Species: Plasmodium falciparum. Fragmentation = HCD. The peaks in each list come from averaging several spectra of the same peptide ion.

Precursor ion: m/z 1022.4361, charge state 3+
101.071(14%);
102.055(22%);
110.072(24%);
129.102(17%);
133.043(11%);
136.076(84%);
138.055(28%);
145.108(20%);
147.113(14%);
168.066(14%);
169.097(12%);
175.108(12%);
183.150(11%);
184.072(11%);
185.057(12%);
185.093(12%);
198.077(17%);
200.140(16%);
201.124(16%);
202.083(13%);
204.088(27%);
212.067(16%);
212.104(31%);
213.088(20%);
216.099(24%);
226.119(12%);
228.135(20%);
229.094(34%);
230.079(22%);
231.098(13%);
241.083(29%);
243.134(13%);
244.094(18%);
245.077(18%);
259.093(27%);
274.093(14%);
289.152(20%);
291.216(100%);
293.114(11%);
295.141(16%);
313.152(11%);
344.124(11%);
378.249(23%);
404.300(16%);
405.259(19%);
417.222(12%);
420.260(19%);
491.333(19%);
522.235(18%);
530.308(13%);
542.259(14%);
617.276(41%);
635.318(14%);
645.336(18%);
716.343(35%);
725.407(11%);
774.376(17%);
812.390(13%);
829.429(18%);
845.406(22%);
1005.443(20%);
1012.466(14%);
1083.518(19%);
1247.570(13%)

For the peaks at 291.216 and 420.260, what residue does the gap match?
The residue mass of glutamate (E) is 129.043, which matches the gap of 129.044.

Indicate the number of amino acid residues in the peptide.
It has 23 residues.

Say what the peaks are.
m/z 291.216: y1
m/z 420.260: y2
m/z 417.222: b3
m/z 530.308: b4
m/z 645.336: b5
m/z 774.376: b6
m/z 845.406: b7
m/z 1005.443: b8
m/z 1247.570: b10
m/z 725.407: y5-H3PO4
m/z 1083.518: y8-H3PO4
m/z 542.259: y8-H3PO4²⁺
m/z 102.055: E immonium
m/z 110.072: H immonium
m/z 133.043: C(cam) immonium
m/z 145.108: tag ion

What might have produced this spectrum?
(+144.10)-SNALDEAC(+57.02)LELS(+79.97)EEVENDVS(+79.97)HEK(+144.10)
P(correct): 0.99

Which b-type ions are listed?
b3, b4, b5, b6, b7, b8 and b10.

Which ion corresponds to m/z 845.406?
Identity of m/z 845.406: b7 - the first 7 residues (SNALDEA), charge 1+.

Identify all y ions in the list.
y1 and y2.